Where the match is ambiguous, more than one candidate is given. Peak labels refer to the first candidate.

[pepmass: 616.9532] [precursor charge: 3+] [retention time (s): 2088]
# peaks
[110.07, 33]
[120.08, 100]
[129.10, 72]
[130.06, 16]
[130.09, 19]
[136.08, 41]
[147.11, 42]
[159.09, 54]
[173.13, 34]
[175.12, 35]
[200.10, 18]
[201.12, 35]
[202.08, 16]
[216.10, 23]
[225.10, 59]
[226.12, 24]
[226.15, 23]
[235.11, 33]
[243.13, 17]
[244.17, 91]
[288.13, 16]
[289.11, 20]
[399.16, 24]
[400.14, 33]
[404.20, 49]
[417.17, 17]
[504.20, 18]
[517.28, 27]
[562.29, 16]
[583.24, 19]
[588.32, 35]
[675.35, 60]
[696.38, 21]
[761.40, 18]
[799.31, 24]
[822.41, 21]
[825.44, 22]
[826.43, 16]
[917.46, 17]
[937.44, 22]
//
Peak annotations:
147.11  y(1)+ +K
244.17  y(2)+ +P
404.20  y(3)+ +C[Carbamidomethyl]
517.28  y(4)+ +L
588.32  y(5)+ +A
675.35  y(6)+ +S
822.41  y(7)+ +F
937.44  y(8)+ +D
225.10  b(2)+ +SH
583.24  b(5)+ +KDD
799.31  b(7)+ +SE
129.10  y(1)-H2O+
130.09  y(1)-NH3+
226.15  y(2)-H2O+
235.11  FS internal
243.13  EL internal
110.07  Imm-H
120.08  Imm-F
Proposed sequence: SHKDDSELDFSALC[Carbamidomethyl]PK 0.99
Bond coverage: 11 of 15 | Stretches of unproven order: S1-H2, K3-D5, S6-E7

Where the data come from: The sample: run type: standard. The peptide ions were fragmented by HCD. Origin: chemical peptide synthesis.